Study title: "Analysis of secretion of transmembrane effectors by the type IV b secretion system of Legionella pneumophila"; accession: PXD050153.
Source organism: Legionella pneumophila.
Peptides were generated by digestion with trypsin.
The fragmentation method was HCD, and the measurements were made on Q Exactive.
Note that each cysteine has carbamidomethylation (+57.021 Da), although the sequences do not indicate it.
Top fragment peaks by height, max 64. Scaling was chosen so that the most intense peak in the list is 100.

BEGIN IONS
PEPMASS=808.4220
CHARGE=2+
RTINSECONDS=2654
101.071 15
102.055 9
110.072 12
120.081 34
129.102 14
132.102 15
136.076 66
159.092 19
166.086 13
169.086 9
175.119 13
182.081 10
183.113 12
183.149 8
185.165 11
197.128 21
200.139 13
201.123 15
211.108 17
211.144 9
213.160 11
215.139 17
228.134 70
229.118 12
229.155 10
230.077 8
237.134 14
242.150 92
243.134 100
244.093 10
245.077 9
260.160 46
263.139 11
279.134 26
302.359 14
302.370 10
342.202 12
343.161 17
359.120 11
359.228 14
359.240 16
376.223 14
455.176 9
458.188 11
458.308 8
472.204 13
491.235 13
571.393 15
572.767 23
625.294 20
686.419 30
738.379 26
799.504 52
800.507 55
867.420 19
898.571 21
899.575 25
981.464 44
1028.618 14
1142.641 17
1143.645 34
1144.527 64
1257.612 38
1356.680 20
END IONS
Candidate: VHTSEALENYLVQL
Confidence in the match: 0.99
Modified residues: none | Monoisotopic mass: 1614.8253 Da | Precursor error: +2.5 ppm | Bonds covered: 9 of 13 | Neutral mass: 1614.829 Da | Termini: one end was not made by the enzyme | Order not shown by the fragments: V1-H2, T3-A6
Peak identities: 101.071 [imm Q] | 102.055 [imm E] | 110.072 [imm H] | 132.102 [y1] | 136.076 [imm Y] | 237.134 [b2] | 242.150 [y2-H2O] | 243.134 [y2-NH3] | 260.160 [y2] | 342.202 [y3-NH3] | 359.228 [y3] | 376.223 [int(YLV)] | 491.235 [b9^2+] | 572.767 [b10^2+] | 625.294 [b6] | 738.379 [b7] | 867.420 [b8] | 981.464 [b9] | 1144.527 [b10] | 1257.612 [b11] | 1356.680 [b12]